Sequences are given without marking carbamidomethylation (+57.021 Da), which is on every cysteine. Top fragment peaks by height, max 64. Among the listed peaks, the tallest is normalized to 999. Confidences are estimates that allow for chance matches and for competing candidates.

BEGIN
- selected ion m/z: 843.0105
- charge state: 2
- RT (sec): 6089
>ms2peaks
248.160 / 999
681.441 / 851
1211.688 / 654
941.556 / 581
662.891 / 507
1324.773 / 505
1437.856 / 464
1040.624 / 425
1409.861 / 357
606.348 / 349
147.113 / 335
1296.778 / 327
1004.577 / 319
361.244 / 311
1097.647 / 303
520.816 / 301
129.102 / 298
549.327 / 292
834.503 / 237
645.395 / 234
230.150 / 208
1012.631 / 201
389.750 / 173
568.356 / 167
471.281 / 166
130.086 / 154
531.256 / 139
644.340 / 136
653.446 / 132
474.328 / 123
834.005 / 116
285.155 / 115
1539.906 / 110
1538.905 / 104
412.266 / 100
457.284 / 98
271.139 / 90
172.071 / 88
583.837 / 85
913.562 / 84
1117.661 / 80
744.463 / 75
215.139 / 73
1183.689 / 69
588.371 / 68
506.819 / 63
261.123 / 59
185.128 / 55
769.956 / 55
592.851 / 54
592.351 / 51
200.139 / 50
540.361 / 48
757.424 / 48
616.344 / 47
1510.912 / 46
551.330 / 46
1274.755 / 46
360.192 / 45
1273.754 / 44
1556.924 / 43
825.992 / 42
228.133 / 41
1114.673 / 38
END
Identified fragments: 129.102 y1-18; 130.086 y1-17; 147.113 y1; 172.071 int GN; 185.128 b2; 200.139 int NL-28; 215.139 int IT; 228.133 int NL; 230.150 y2-18; 248.160 y2; 261.123 int PY; 271.139 int VGN; 285.155 int GNL; 360.192 int PYV; 361.244 y3; 389.750 b8^2+; 412.266 b4; 471.281 b9^2+; 474.328 y4; 520.816 b10^2+; 531.256 int PYVGN; 540.361 a6; 549.327 b11^2+; 551.330 b6-17; 568.356 b6; 588.371 y5; 606.348 b12^2+; 644.340 int PYVGNL; 645.395 y6; 653.446 a7; 662.891 b13^2+; 681.441 b7; 744.463 y7; 769.956 b15^2+; 834.005 precursor-18^2+; 834.503 precursor-17^2+; 913.562 a9; 941.556 b9; 1004.577 y9; 1012.631 a10; 1040.624 b10; 1097.647 b11; 1117.661 y10; 1183.689 a12; 1211.688 b12; 1273.754 y12; 1274.755 y12 isotope; 1296.778 a13; 1324.773 b13; 1409.861 a14; 1437.856 b14; 1510.912 a15; 1538.905 b15; 1539.906 b15 isotope
ID: LAARGVLPYVGNLITK 99%
Precursor error: +1.7 ppm
Backbone bonds with an ion: 12 of 15
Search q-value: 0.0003
Neutral mass: 1684.006 Da
Cleavage: one end was not made by the enzyme
Stretches of unproven order: L1-A2, A3-R4, G5-V6

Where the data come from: The enzyme used for digestion was trypsin. Acquired on Orbitrap Exploris 480 with HCD.